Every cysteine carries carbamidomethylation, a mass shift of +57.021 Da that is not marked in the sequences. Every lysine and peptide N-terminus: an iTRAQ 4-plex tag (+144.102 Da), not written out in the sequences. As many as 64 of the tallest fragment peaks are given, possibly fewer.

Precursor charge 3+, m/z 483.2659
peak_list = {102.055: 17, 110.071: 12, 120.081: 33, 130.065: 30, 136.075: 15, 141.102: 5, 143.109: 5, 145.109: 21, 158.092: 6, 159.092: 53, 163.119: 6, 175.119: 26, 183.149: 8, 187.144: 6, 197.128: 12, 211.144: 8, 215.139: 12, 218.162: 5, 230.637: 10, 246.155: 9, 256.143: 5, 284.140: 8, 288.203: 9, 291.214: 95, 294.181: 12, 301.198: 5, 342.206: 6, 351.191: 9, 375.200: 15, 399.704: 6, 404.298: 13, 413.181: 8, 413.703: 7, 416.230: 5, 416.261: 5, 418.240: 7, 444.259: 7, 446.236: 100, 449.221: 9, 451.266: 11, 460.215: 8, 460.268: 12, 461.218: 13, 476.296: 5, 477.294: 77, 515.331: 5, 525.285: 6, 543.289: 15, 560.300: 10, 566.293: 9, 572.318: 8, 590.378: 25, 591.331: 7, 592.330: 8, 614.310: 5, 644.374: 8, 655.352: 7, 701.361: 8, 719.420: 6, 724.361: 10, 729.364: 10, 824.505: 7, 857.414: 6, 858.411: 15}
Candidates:
#1 TEAPWELWK, 99%
Theoretical neutral mass: 1446.7751 Da
Error: +0.5 ppm
Backbone bonds with an ion: 8 of 8
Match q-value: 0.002
Protein match: SPEM family member 3 (Spem3, A0A1B0GT45)
Organism: Mus musculus
Ions assigned: 102.055 E immonium, 145.109 whole tag, 159.092 W immonium, 218.162 a1, 230.637 y2-17^2+, 246.155 b1, 256.143 internal-PW-28, 284.140 internal-PW, 291.214 y1, 375.200 b2, 413.181 internal-PWE, 418.240 a3, 446.236 b3, 460.268 y2-17, 477.294 y2, 543.289 b4, 590.378 y3, 719.420 y4, 729.364 b5, 858.411 b6

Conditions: The sample originates from Mus musculus. The sample: material: sperm; itraq mix: Cmtm4 knockout and wild type. Cleavage enzyme: trypsin. Instrument for these spectra: Q Exactive.